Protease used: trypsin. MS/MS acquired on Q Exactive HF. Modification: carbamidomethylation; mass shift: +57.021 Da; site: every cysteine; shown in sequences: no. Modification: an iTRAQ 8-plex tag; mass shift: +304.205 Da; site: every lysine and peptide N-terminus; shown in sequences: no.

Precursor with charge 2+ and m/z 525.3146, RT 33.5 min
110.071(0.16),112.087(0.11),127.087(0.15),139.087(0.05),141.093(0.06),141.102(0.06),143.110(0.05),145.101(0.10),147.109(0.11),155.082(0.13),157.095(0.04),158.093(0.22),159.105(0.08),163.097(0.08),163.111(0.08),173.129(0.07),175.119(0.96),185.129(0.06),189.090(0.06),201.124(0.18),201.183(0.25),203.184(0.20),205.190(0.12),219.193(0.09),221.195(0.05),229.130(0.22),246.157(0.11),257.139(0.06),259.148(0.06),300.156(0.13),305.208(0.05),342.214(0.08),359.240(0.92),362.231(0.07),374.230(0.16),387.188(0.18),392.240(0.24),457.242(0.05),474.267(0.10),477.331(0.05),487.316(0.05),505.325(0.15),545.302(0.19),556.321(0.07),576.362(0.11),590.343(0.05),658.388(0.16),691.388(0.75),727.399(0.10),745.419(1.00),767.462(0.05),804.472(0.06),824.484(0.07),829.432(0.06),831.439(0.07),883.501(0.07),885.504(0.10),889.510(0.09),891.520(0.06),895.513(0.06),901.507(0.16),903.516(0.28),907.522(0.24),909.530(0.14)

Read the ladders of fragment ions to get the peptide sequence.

With m/z 525.3146 and charge 2+, the precursor has a neutral mass of 1048.615 Da.

y fragments, read from the C-terminus, starting with one water and one proton (19.018):
y1 175.119: +156.101 = R
y2 246.157: +71.038 = A
y3 359.240: +113.083 = L/I
y4 474.267: +115.027 = D
y5 545.302: +71.035 = A
y6 658.388: +113.086 = L/I
The gap from the last y ion to the whole peptide (MH+) is 391.23, which corresponds to S with the terminal +304.21

b ions in order from the N-terminus, measured from a proton (1.007):
b1 392.240: +391.233 = S with the terminal +304.21
b2 505.325: +113.085 = L/I
b3 576.362: +71.037 = A
b4 691.388: +115.026 = D
b5 804.472: +113.084 = L/I
Beyond the last b ion, up to the whole peptide (MH+, less water): 227.14 = a gap (could be A + R, or L/I + N, or Q + V, in either order)

We match the spectrum to SLADIAR, calculated mass 1048.618 Da. Caveat: nothing in these steps tells L from I.

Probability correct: 99%
Peaks accounted for:
- 112.087: imm. R-NH3
- 158.093: y1-NH3
- 175.119: y1
- 185.129: int LA
- 229.130: y2-NH3
- 246.157: y2
- 300.156: int LAD
- 342.214: y3-NH3
- 359.240: y3
- 392.240: b1
- 457.242: y4-NH3
- 474.267: y4
- 477.331: a2
- 487.316: b2-H2O
- 505.325: b2
- 545.302: y5
- 576.362: b3
- 658.388: y6
- 691.388: b4
- 804.472: b5